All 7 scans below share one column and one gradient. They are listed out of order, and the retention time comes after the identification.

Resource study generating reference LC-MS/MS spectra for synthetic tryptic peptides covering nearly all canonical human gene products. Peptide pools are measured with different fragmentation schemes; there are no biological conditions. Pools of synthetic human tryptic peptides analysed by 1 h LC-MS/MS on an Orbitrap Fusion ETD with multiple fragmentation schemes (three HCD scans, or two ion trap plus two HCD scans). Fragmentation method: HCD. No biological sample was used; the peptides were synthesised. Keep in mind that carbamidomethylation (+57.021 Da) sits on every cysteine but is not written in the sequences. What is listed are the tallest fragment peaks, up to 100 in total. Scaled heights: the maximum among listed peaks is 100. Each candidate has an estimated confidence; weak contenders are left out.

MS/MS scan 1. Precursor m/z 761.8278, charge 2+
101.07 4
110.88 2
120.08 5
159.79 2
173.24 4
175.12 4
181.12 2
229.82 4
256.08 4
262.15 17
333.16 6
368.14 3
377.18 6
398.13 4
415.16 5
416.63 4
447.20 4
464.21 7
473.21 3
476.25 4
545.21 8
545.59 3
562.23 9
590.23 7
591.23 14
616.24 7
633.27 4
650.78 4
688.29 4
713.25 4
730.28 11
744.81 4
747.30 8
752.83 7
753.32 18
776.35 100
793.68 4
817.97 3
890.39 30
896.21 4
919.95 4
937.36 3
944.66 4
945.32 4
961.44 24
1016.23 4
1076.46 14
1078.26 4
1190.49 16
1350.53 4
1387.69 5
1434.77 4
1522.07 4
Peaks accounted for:
y1: 175.12
y2: 262.15
y3: 377.18
y4: 464.21
y7: 776.35
y8: 890.39
y9: 961.44
y10: 1076.46
y11: 1190.49
y13++: 688.29
b3: 333.16
b4: 447.20
b5: 562.23
b7: 747.30
y12-H2O++: 650.78
b6-NH3: 616.24
b7-NH3: 730.28
parent-H2O++: 752.83
parent-NH3++: 753.32
int. GQND: 415.16
imm Q: 101.07
imm F: 120.08
First choice: FGQNDANPNTSDSR
Assignment confidence: 99%
RT: 16.8 min

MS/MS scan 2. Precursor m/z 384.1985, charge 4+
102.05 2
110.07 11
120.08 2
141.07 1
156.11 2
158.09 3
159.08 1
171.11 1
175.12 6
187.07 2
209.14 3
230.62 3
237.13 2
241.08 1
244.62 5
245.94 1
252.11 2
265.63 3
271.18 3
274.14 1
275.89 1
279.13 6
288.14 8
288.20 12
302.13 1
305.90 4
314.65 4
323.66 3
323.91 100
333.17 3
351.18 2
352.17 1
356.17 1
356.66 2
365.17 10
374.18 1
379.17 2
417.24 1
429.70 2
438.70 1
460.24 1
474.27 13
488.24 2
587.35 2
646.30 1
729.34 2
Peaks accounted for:
y1: 175.12
y2: 288.20
y3: 417.24
y4: 474.27
y5: 587.35
b2: 237.13
b3: 351.18
b4: 488.24
b4++: 244.62
b5++: 288.14
b6: 646.30
b6++: 323.66
b7++: 374.18
b8++: 438.70
y1-NH3: 158.09
y2-NH3: 271.18
b3-H2O: 333.17
b5-H2O++: 279.13
b6-H2O++: 314.65
b7-H2O: 729.34
b7-H2O++: 365.17
b8-H2O++: 429.70
a2: 209.14
a4: 460.24
int. SA-H2O: 141.07
int. SA: 159.08
int. LG: 171.11
int. GE: 187.07
int. NH: 252.11
int. ATE: 302.13
imm E: 102.05
imm H: 110.07
First choice: HVNHSATEALGELR
Assignment confidence: 99%
RT: 27.8 min

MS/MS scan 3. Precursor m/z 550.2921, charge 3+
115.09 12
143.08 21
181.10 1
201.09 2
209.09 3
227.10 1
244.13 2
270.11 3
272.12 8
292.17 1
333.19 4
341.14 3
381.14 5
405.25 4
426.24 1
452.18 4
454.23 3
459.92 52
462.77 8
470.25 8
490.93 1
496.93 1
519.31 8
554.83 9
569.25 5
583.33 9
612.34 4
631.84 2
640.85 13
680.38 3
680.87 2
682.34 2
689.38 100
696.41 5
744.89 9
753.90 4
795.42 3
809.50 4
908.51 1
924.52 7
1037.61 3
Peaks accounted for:
y3: 333.19
y4: 470.25
y5: 583.33
y5++: 292.17
y6: 696.41
y7: 809.50
y7++: 405.25
y8: 924.52
y8++: 462.77
y9: 1037.61
y9++: 519.31
y10++: 554.83
y11++: 612.34
y12++: 640.85
y13++: 689.38
y13+++: 459.92
y14++: 753.90
b2: 143.08
b3: 272.12
y12-H2O++: 631.84
y14-H2O++: 744.89
a2: 115.09
a3: 244.13
int. AE: 201.09
int. EP-H2O: 209.09
int. EP: 227.10
int. PGD: 270.11
int. PGDA: 341.14
int. PGDAL: 454.23
int. PGDALD: 569.25
First choice: AAEPGDALDLIIHSAR
Assignment confidence: 99%
RT: 51.1 min

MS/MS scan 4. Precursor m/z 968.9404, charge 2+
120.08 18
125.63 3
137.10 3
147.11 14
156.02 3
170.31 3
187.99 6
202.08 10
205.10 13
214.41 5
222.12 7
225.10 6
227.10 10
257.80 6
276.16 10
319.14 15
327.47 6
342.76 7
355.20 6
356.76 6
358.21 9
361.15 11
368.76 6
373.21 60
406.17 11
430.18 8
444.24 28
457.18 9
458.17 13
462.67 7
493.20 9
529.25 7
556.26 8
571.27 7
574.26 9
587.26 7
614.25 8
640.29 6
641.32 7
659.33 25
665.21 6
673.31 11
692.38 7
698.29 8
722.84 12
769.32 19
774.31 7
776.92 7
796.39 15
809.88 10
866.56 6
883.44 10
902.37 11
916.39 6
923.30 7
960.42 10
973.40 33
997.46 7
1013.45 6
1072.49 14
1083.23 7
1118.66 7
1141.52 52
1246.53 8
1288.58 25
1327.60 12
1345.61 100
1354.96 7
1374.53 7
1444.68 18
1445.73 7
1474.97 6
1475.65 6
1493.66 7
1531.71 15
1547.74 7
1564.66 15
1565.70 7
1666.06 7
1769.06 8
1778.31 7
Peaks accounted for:
y1: 147.11
y2: 276.16
y3: 373.21
y4: 444.24
y6: 659.33
y7: 796.39
y8: 883.44
y9: 997.46
y11: 1141.52
y11++: 571.27
y12: 1288.58
y13: 1345.61
y13++: 673.31
y14: 1444.68
y14++: 722.84
y15: 1531.71
y16++: 809.88
b2: 205.10
b3: 319.14
b4: 406.17
b5: 493.20
b15: 1493.66
b16: 1564.66
y3-H2O: 355.20
y6-H2O: 641.32
y13-H2O: 1327.60
b6-H2O: 574.26
b16-NH3++: 774.31
parent-NH3++: 960.42
int. NS: 202.08
int. SH: 225.10
int. PE: 227.10
imm F: 120.08
First choice: FGNSSVGFGSNSHSQAPEK
Assignment confidence: 99%
RT: 24.7 min

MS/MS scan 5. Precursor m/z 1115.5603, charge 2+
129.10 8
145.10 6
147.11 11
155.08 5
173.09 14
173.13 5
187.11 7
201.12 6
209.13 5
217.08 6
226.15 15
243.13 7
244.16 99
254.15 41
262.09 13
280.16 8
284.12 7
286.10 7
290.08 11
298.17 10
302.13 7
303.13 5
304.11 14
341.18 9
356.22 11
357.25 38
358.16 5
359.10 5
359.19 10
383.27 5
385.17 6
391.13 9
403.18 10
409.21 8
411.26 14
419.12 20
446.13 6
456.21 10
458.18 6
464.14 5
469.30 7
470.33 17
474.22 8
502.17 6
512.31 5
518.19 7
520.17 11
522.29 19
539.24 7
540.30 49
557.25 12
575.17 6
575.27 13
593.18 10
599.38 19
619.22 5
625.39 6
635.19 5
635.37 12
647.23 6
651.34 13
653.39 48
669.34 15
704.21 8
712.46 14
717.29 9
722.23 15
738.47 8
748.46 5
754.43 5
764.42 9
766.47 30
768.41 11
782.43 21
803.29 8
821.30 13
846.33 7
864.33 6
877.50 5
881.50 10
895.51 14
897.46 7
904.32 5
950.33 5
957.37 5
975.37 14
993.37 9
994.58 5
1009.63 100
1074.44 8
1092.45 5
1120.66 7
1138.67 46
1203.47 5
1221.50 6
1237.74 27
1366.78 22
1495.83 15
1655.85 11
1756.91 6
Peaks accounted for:
y1: 147.11
y2: 244.16
y3: 357.25
y4: 470.33
y5: 599.38
y6: 712.46
y9: 1009.63
y10: 1138.67
y11: 1237.74
y12: 1366.78
y13: 1495.83
y14: 1655.85
y15: 1756.91
b2: 173.09
b4: 359.19
b5: 474.22
b6: 575.27
b8: 864.33
b9: 993.37
b10: 1092.45
b11: 1221.50
y1-H2O: 129.10
y2-H2O: 226.15
y10-H2O: 1120.66
b2-H2O: 155.08
b3-H2O: 254.15
b4-H2O: 341.18
b5-H2O: 456.21
b6-H2O: 557.25
b7-H2O: 717.29
b8-H2O: 846.33
b9-H2O: 975.37
b10-H2O: 1074.44
b11-H2O: 1203.47
a2: 145.10
int. TV-CO: 173.13
int. VS: 187.11
int. TV: 201.12
int. DT: 217.08
int. LE: 243.13
int. TC: 262.09
int. PSL-H2O: 280.16
int. VSD-H2O: 284.12
int. SDT-H2O: 286.10
int. CE: 290.08
int. PSL: 298.17
int. VSD: 302.13
int. SDT: 304.11
int. LLE: 356.22
int. EEV: 358.16
int. TCE: 391.13
int. TVSD: 403.18
int. PSLL: 411.26
int. CEE: 419.12
int. SDTC: 464.14
int. LLEI: 469.30
int. CEEV: 518.19
int. TCEE: 520.17
int. PSLLE: 540.30
int. PSLLEI: 653.39
First choice: ATVSDTCEEVEPSLLEILPK
Assignment confidence: 99%
RT: 56.1 min

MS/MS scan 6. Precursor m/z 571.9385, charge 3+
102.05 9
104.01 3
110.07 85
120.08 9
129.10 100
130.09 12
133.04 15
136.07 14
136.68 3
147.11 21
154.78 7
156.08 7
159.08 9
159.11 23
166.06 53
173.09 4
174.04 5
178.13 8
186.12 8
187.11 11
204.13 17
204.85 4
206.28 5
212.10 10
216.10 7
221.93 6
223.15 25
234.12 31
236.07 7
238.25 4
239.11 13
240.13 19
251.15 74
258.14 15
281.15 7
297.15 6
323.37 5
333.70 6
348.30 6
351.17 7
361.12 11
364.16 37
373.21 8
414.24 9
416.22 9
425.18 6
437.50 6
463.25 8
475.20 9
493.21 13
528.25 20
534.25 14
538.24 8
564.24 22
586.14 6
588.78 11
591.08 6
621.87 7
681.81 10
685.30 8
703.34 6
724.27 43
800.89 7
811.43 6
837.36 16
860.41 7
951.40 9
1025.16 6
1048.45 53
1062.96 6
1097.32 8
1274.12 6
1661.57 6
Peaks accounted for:
y1: 147.11
y2: 204.13
y3: 364.16
y4: 493.21
y5: 564.24
y6: 724.27
y7: 837.36
y8: 951.40
y9: 1048.45
y10++: 588.78
y12++: 681.81
y14+++: 534.25
b2: 251.15
y1-H2O: 129.10
y1-NH3: 130.09
y2-H2O: 186.12
y2-NH3: 187.11
y4-H2O: 475.20
b7-H2O++: 373.21
a2: 223.15
int. TG: 159.08
int. PN: 212.10
int. HT: 239.11
int. EK-H2O: 240.13
int. EK: 258.14
int. CAE: 361.12
int. HTGE: 425.18
int. PNICAE: 685.30
imm E: 102.05
imm H: 110.07
imm C(cam): 133.04
First choice: IHTGEKPNICAECGK
Assignment confidence: 99%
RT: 18.3 min

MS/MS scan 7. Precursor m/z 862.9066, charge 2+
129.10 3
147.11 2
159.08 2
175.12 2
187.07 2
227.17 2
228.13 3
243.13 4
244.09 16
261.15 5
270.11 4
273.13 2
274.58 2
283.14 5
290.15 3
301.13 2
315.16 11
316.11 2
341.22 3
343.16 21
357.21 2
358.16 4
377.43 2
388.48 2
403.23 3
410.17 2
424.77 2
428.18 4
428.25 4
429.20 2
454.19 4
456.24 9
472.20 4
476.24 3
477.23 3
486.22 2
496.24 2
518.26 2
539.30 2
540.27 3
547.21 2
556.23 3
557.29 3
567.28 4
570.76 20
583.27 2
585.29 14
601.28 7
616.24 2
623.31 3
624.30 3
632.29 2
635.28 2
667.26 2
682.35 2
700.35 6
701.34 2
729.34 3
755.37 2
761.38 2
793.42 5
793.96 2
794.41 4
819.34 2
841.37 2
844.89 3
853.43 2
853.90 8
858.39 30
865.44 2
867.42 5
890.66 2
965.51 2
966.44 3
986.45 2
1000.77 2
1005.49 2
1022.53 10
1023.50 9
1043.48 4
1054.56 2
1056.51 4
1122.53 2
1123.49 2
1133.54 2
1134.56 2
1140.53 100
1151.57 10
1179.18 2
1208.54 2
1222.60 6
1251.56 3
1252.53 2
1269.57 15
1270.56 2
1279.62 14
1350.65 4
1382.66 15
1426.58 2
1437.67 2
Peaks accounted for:
y1: 175.12
y2: 290.15
y3: 403.23
y4: 518.26
y5: 632.29
y7: 858.39
y8: 986.45
y9: 1043.48
y10: 1140.53
y10++: 570.76
y11: 1269.57
y12: 1382.66
b2: 187.07
b3: 244.09
b4: 343.16
b5: 456.24
b6: 585.29
b9: 867.42
y7-NH3: 841.37
y10-NH3: 1123.49
y11-H2O: 1251.56
y11-NH3: 1252.53
b6-H2O: 567.28
a2: 159.08
a4: 315.16
a5: 428.25
a6: 557.29
parent-H2O++: 853.90
int. AGV: 228.13
int. LE: 243.13
int. PGQ: 283.14
int. AGVL: 341.22
int. ENDI: 472.20
First choice: DAGVLEPGQPENDIDR
Assignment confidence: 99%
RT: 32.7 min